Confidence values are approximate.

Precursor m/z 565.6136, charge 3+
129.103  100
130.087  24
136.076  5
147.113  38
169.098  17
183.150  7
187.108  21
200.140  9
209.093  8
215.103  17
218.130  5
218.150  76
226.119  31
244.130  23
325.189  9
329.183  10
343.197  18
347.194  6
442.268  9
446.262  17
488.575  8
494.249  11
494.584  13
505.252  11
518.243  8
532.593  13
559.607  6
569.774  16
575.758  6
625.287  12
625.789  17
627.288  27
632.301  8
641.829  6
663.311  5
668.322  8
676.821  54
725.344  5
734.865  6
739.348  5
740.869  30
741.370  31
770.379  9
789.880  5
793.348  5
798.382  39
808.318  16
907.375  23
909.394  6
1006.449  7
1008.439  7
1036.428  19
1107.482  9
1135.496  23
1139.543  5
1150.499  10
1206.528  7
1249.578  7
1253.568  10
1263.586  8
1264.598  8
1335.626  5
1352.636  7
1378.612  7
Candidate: VDKVDEERYDVEAK (secure)
PTMs: none; Calculated mass: 1693.8159 Da; Error: +1.8 ppm; Share of listed intensity explained: 70%; Bond coverage: 10 of 13; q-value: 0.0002; Source protein: Troponin I, cardiac muscle (TNNI3, A0A8D1N9E9); Residues: 167-180; Protein's organism: Sus scrofa; Precursor neutral mass: 1693.819 Da
Marked peaks: 129.103 is y1-H2O | 130.087 is y1-NH3 | 136.076 is Imm-Y | 147.113 is y1 | 187.108 is a2 | 200.140 is y2-H2O | 215.103 is b2 | 218.150 is y2 | 244.130 is int. DK | 325.189 is b3-H2O | 329.183 is y3-H2O | 343.197 is b3 | 347.194 is y3 | 442.268 is b4 | 446.262 is y4 | 494.249 is y12 3+ | 494.584 is y12 3+ isotope | 505.252 is y8 2+ | 532.593 is y13 3+ | 559.607 is prec-H2O 3+ | 569.774 is y9 2+ | 625.287 is b10 2+ | 625.789 is b10 2+ isotope | 627.288 is y10 2+ | 668.322 is b6-H2O | 676.821 is y11 2+ | 739.348 is b12 2+ | 740.869 is y12 2+ | 741.370 is y12 2+ isotope | 798.382 is y13 2+ | 1249.578 is b10 | 1253.568 is y10 | 1352.636 is y11

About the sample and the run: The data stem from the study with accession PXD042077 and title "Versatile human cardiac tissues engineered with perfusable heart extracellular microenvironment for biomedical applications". Sample source (organism): Sus scrofa domesticus. Sample details: material: decellularized heart extracellular matrix hydrogel. Digestion protease: trypsin. The measurements used Q Exactive HF as the mass spectrometer and HCD for fragmentation.